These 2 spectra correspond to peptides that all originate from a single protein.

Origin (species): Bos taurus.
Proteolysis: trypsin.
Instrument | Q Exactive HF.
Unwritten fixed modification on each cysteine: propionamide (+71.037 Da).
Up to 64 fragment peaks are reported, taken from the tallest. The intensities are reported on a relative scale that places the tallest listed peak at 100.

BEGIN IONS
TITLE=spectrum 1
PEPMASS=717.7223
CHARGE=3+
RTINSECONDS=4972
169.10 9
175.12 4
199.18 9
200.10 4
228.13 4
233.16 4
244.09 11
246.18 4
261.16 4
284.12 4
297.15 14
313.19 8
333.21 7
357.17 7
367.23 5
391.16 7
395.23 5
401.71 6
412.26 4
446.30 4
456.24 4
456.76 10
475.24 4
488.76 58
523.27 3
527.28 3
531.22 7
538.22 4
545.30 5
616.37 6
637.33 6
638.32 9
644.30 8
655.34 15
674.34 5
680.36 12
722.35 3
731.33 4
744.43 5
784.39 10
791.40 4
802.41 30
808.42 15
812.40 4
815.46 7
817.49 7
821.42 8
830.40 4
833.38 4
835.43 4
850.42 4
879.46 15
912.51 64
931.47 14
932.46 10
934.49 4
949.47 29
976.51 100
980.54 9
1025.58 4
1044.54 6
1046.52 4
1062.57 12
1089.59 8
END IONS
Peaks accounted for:
* 976.51 = y9+
* 912.51 = y9-CH4SO+
* 488.76 = y9++
* 802.41 = b7+
* 949.47 = b8+
* 879.46 = y8+
* 808.42 = y7+
* 655.34 = b6+
* 931.47 = b8-H2O+
* 297.15 = internal PAQ
* 1062.57 = b9+
* 680.36 = y6+
* 244.09 = internal QD
* 784.39 = b7-H2O+
* 932.46 = b8-NH3+
* 456.76 = y9-CH4SO++
* 169.10 = internal PA
* 638.32 = b6-NH3+
* 1089.59 = y10+
* 313.19 = b3+
* 644.30 = internal PAQSM(ox)I
* 531.22 = internal PAQSM(ox)
* 391.16 = internal QDF
* 815.46 = y8-CH4SO+
* 333.21 = y3+
* 616.37 = y6-CH4SO+
* 637.33 = b6-H2O+
* 1044.54 = b9-H2O+
* 744.43 = y7-CH4SO+
* 395.23 = b4-NH3+
* 545.30 = y10++
* 228.13 = internal VQ
* 446.30 = y4+
* 261.16 = internal FL
* 412.26 = b4+
* 456.24 = internal LVQD
* 200.10 = b2+
* 233.16 = internal FL-CO
* 791.40 = y7-NH3+
* 246.18 = y2+
Ranking: {"QALVQDFFLLPAQSM(ox)ISVK": "confident, 99%"}

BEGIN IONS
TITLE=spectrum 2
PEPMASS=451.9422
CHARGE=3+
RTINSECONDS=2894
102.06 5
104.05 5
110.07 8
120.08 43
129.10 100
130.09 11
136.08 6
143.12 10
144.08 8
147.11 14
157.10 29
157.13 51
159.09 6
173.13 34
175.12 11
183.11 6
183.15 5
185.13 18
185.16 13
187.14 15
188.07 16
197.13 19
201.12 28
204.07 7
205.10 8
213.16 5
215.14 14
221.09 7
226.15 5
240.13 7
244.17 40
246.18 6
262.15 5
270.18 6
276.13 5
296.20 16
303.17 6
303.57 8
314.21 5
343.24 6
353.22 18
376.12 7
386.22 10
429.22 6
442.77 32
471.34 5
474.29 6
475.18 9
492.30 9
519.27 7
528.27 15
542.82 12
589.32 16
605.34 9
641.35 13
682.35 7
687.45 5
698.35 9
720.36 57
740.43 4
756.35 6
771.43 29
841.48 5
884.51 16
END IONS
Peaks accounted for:
* 129.10 = a2+
* 244.17 = y2+
* 442.77 = y8++
* 157.10 = b2+
* 771.43 = y7+
* 353.22 = b4-H2O+
* 884.51 = y8+
* 296.20 = internal VIT-H2O
* 147.11 = y1+
* 542.82 = y10++
* 130.09 = y1-NH3+
* 386.22 = y7++
* 492.30 = y9++
* 270.18 = b3+
* 343.24 = y3+
* 226.15 = y2-H2O+
* 471.34 = y4+
* 314.21 = internal VIT
Ranking: {"GVITVLGQDKVPK": "confident, 99%"}

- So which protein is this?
  Kynurenine 3-monooxygenase (KMO, A0A3Q1M294).

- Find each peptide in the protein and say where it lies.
  GVITVLGQDKVPK (144-156), QALVQDFFLLPAQSMISVK (271-289).

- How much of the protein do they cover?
  That is 32 of 471 residues, so 7%.